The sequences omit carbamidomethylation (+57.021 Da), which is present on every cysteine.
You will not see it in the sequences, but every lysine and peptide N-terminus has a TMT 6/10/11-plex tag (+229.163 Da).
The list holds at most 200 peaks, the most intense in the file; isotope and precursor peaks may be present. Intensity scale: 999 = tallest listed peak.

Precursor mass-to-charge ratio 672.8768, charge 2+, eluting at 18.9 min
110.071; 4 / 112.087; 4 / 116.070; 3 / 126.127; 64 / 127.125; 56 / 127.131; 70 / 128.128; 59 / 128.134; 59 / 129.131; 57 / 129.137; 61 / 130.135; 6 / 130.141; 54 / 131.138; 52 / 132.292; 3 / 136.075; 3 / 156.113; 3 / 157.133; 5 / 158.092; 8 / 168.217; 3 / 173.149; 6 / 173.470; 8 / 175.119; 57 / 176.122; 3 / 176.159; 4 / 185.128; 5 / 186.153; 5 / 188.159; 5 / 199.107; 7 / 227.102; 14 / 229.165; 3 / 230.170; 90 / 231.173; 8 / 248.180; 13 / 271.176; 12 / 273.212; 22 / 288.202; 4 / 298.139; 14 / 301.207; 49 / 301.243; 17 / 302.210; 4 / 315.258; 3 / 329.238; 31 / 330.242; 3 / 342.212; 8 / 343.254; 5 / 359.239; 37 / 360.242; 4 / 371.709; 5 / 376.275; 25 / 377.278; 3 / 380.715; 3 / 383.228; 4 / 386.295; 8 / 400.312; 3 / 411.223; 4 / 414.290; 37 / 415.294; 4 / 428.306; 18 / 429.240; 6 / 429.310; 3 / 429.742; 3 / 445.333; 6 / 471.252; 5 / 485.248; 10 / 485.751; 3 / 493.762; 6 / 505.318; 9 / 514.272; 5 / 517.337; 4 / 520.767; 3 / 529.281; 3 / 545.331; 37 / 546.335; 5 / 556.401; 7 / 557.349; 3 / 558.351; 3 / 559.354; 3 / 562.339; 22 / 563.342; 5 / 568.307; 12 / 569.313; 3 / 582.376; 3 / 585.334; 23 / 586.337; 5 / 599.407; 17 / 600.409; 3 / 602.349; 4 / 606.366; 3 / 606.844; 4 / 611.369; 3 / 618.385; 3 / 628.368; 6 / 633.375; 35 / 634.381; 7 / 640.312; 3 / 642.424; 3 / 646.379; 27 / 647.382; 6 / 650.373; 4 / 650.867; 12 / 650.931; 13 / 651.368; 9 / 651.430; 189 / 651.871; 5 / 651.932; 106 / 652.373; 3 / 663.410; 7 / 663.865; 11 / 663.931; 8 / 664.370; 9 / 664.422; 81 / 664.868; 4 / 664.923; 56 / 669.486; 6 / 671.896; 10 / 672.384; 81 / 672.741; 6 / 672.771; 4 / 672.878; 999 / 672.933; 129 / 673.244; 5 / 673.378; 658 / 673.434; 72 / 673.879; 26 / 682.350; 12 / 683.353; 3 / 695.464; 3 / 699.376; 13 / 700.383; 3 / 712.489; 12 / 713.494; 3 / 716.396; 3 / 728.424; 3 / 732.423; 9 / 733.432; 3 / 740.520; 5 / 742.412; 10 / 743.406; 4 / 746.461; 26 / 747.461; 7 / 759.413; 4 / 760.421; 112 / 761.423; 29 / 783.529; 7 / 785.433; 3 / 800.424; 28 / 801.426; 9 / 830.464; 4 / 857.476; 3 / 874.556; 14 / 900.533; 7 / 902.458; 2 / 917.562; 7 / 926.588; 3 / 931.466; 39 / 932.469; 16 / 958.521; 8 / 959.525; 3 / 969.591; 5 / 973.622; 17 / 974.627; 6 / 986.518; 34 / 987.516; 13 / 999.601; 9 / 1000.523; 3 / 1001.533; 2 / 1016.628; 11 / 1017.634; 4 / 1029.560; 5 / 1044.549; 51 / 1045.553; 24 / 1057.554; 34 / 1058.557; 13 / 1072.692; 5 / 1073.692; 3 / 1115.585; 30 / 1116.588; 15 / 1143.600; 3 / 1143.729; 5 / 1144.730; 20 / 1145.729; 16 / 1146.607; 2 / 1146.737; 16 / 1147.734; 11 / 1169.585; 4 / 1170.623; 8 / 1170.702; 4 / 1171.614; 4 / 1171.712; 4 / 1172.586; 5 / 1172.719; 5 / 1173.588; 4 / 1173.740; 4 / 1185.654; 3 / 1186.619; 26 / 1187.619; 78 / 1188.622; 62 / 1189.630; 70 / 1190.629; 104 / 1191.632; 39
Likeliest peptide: ALMTNPEAIR
Est. probability: 99%
Calculated mass: 1343.7434 Da; Mass error: -3.2 ppm; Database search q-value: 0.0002; Protein: Ubiquitin-like protein (CTHT_0058630, G0SCW7); Protein positions: 214-223
Peak annotations:
112.09: imm R-NH3
126.13: tag reporter
127.13: tag reporter
127.13: tag reporter
128.13: tag reporter
128.13: tag reporter
129.13: tag reporter
129.14: tag reporter
130.14: tag reporter
130.14: tag reporter
131.14: tag reporter
158.09: y1-NH3
175.12: y1
176.12: y1+i
230.17: intact tag
231.17: intact tag+i
271.18: y2-NH3
273.21: a1
288.20: y2
298.14: internal PEA
301.21: b1
302.21: b1+i
342.21: y3-NH3
359.24: y3
360.24: y3+i
386.30: a2
411.22: internal PEAI
414.29: b2
415.29: b2+i
471.25: y4-NH3
517.34: a3
545.33: b3
546.34: b3+i
568.31: y5-NH3
569.31: y5-NH3+i
585.33: y5
586.34: y5+i
618.39: a4
628.37: b4-H2O
646.38: b4
647.38: b4+i
672.88: precursor²⁺
673.38: precursor²⁺+i
673.88: precursor²⁺+2i
682.35: y6-NH3
683.35: y6-NH3+i
699.38: y6
700.38: y6+i
732.42: a5
733.43: a5+i
742.41: b5-H2O
760.42: b5
761.42: b5+i
800.42: y7
801.43: y7+i
857.48: b6
931.47: y8
932.47: y8+i
958.52: a7
959.53: a7+i
986.52: b7
987.52: b7+i
1029.56: a8
1044.55: y9
1045.55: y9+i
1057.55: b8
1058.56: b8+i

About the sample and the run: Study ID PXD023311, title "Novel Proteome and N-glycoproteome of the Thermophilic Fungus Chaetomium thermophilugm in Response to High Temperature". The biological source of the sample is Thermochaetoides thermophila. Sample conditions: strain: CGMCC 3.17990; material: mycelium; medium: CCM medium; time: 3 days growth; temperature: 30, 50 and 55 °C mixed in one TMT set; fraction: 9. Protein digestion was performed with trypsin. Spectra from Q Exactive Plus, fragmentation method HCD.